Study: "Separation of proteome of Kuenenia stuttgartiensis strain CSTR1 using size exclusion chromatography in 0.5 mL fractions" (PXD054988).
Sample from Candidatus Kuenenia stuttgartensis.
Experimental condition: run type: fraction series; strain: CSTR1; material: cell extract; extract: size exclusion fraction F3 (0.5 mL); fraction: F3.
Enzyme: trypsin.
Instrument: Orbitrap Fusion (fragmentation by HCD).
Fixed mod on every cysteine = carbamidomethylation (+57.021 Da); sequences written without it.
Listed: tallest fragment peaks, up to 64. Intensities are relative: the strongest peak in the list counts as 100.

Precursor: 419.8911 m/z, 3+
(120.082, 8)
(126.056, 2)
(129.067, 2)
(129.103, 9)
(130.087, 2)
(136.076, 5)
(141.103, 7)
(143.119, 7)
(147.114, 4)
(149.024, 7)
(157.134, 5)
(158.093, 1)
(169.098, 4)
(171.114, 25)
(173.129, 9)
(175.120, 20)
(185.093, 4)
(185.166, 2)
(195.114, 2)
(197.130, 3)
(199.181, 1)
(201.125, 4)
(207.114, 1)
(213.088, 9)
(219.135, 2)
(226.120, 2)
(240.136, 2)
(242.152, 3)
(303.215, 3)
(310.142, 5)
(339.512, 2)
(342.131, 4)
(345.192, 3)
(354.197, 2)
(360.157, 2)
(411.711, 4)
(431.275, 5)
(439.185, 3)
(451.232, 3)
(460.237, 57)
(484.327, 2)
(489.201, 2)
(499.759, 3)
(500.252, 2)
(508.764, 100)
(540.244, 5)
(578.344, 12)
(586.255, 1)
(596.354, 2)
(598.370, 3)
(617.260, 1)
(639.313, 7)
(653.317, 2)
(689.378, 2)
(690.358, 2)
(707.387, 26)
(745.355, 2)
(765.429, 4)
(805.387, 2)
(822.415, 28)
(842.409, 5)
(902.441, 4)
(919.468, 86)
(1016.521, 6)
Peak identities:
  120.082 Imm-F
  129.067 internal GA
  141.103 internal AP-28
  143.119 a2
  158.093 y1-17
  169.098 internal AP
  171.114 b2
  175.120 y1
  185.093 internal PD-28
  195.114 internal PP
  213.088 internal PD
  226.120 internal GAP
  242.152 b3
  303.215 y2
  310.142 internal PPD
  339.512 y8^3
  342.131 internal PDE
  345.192 y5-18^2
  354.197 y5^2
  411.711 y6^2
  431.275 y3
  439.185 internal PPDE
  451.232 y7-18^2
  460.237 y7^2
  489.201 internal PDEF
  499.759 y8-18^2
  500.252 y8-17^2
  508.764 y8^2
  578.344 y4
  586.255 internal PPDEF
  617.260 internal PDEFQ
  689.378 y5-18
  690.358 y5-17
  707.387 y5
  745.355 internal PDEFQK
  805.387 y6-17
  822.415 y6
  902.441 y7-17
  919.468 y7
  1016.521 y8
Match: IGAPPDEFQKR, very high
Mods: none | Elemental formula: C56H88N16O17 | Calculated monoisotopic mass: 1256.6513 Da | Share of listed intensity explained: 84% | Backbone bonds with an ion: 9 of 10 | Stretches of unproven order: I1-G2